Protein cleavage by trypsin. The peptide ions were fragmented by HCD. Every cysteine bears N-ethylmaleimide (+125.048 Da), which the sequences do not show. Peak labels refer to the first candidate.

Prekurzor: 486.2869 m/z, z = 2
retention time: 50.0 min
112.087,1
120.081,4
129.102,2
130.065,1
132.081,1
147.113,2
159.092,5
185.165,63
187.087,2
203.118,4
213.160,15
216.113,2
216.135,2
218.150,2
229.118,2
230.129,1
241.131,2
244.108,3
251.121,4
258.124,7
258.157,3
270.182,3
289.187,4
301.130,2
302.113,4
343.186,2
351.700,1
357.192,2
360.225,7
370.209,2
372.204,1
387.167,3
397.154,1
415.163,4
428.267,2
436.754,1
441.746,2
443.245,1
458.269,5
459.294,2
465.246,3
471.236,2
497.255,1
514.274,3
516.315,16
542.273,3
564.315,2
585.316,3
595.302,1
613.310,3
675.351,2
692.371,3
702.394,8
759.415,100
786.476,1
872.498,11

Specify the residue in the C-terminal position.
K, lysine.

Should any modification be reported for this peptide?
No, there is none to report.

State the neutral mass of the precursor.
970.559 Da, found by subtracting 1.00728 from the m/z and multiplying the difference by 2.

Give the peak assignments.
147.11	y1
218.15	y2
289.19	y3
360.23	y4
459.29	y5
516.32	y6
702.39	y7
351.70	y7 2+
759.42	y8
872.50	y9
436.75	y9 2+
213.16	b2
270.18	b3
129.10	y1-H2O
343.19	y7-NH3 2+
185.17	a2
216.11	int GW-CO
244.11	int GW
301.13	int GWG
357.19	int IGW
159.09	immonium W

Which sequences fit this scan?
VIGWGVAAAK
Probability: 0.99

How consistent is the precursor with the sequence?
m/z (calc) = 486.2873; error = -0.8 ppm.

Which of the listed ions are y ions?
y1, y2, y3, y4, y5, y6, y7, y8 and y9.

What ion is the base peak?
m/z 759.415 is labelled y8, which refers to the last 8 residues (GWGVAAAK), charge 1+.

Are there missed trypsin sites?
Zero missed sites.